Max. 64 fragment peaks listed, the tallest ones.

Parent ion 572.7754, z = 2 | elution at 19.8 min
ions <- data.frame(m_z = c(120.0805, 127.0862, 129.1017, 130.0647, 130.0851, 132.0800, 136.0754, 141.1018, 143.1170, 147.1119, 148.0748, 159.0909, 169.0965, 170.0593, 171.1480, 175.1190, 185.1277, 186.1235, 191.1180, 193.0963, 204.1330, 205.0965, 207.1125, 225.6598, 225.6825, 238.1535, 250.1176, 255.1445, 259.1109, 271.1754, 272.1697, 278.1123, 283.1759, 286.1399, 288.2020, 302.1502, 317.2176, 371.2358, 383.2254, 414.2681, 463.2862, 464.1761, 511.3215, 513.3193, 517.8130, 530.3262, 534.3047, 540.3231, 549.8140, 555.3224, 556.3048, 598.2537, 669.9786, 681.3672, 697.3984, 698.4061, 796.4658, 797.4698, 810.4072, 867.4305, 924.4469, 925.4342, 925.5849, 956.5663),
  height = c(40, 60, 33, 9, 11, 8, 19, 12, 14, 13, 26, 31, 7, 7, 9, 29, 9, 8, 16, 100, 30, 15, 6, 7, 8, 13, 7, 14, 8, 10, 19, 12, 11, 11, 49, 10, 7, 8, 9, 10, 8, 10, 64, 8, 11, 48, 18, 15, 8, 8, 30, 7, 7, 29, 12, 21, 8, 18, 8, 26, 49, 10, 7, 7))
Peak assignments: [(175.12, "y(1) +R"), (272.17, "y(2) +P"), (371.24, "y(3) +V"), (534.30, "y(4) +Y"), (681.37, "y(5) +F"), (810.41, "y(6) +E"), (867.43, "y(7) +G"), (924.45, "y(8) +G"), (278.11, "b(2) +(cam)-YG"), (464.18, "b(4) +GE"), (255.14, "y(2)-NH3"), (193.10, "a(1)"), (250.12, "a(2)"), (120.08, "imm F"), (136.08, "imm Y")]
Top hit: (cam)-YGGEFYVPR
Match confidence: 75%
Runners-up: other [25%]
Precursor neutral mass: 1143.536 Da

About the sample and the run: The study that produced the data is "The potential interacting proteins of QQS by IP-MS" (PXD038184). This sample is of Arabidopsis thaliana origin. Recorded for this sample: material: anthers; time: flower stage 12-15; extract: immunoprecipitate. The protease used was trypsin. Fragmentation: HCD; instrument: LTQ.